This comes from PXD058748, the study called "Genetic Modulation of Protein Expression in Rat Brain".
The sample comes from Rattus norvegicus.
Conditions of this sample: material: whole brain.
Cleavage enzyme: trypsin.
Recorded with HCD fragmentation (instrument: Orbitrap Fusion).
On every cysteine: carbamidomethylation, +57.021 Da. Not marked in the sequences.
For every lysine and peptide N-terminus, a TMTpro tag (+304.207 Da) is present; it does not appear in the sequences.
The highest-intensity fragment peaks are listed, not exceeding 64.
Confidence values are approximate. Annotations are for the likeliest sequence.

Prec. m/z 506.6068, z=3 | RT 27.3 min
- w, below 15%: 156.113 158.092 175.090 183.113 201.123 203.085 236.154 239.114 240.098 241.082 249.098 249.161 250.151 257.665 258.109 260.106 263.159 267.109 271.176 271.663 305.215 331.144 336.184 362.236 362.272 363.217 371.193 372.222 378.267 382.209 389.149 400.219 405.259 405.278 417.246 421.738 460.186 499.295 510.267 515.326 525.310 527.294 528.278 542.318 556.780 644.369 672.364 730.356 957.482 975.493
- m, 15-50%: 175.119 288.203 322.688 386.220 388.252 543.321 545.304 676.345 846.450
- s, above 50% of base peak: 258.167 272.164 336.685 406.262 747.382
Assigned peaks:
b3(2+): 336.685
b2(2+): 272.164
b1: 406.262
y6: 747.382
b2: 543.321
y2: 288.203
y7: 846.450
y1: 175.119
y5: 676.345
b4(2+): 386.220
y4: 545.304
y8: 975.493
b5(2+): 421.738
b2-18(2+): 263.159
y1-17: 158.092
b3: 672.364
a2: 515.326
y2-17: 271.176
int(QE): 258.109
int(MQ): 260.106
y3: 417.246
intact tag: 305.215
a1: 378.267
y4-17: 528.278
int(AMQE): 460.186
b2-18: 525.310
int(MQE): 389.149
int(AMQ): 331.144
a3: 644.369
int(AM-28): 175.090
int(HE): 267.109
int(HE-28): 239.114
int(HE-18): 249.098
y8-18: 957.482
int(QEL): 371.193
y6-17: 730.356
y3-17: 400.219
y9(2+): 556.780
int(AM): 203.085
int(QE-18): 240.098
y4-18: 527.294
Top candidate: THEVAMQELR, firm
Mods: only the fixed ones | Share of listed intensity explained: 74% | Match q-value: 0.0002 | Source protein: Myosin heavy chain 14 (Myh14, A0A8I6A9A3) | Residues: 1251-1260 | Residues the ladder does not order: none